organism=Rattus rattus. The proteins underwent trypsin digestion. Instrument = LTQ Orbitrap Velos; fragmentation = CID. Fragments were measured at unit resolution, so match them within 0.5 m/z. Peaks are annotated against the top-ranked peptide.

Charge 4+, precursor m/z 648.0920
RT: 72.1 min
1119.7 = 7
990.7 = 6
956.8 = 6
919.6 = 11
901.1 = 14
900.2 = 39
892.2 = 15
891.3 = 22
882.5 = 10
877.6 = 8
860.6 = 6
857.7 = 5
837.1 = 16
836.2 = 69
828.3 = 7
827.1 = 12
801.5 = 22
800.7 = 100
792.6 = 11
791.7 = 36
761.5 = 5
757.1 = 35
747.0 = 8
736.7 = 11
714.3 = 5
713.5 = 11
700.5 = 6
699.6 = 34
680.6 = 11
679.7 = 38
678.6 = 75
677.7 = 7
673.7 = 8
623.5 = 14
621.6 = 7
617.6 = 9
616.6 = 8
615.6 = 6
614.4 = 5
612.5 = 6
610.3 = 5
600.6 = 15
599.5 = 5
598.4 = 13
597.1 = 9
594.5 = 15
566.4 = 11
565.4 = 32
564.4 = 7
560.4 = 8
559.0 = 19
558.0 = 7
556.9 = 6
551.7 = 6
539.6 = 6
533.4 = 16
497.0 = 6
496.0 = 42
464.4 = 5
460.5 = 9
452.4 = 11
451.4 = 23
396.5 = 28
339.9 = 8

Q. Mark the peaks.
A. 800.7 (y(11)++), 678.6 (b(3)), 836.2 (y(12)++), 496.0 (b(6)++), 900.2 (y(13)++), 679.7 (b(3) isotope), 791.7 (b(4)), 757.1 (y(10)++), 699.6 (y(9)++), 565.4 (b(2)), 396.5 (b(4)++), 451.4 (y(1)), 600.6 (y(13)+++), 598.4 (y(2)), 827.1 (y(12)-H2O++), 792.6 (b(4) isotope), 713.5 (y(3)), 566.4 (b(2) isotope), 919.6 (b(5)), 597.1 (b(8)++), 339.9 (b(3)++), 621.6 (y(7)++), 990.7 (b(6)), 556.9 (y(6)++), 714.3 (y(3) isotope), 599.5 (y(2) isotope)

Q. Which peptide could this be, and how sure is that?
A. [+304.2054]-FILIQASDVGEM[+15.9949]HDDFK[+304.2054]
Match probability: 0.99

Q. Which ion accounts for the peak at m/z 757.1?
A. The signal at m/z 757.1 corresponds to y(10)++, namely the last 10 residues (DVGEMHDDFK), charge 2+.

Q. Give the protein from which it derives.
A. Gasdermin A (Gsdma, D3ZA32, Rattus norvegicus), residues 243 to 259.

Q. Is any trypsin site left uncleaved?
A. None were missed.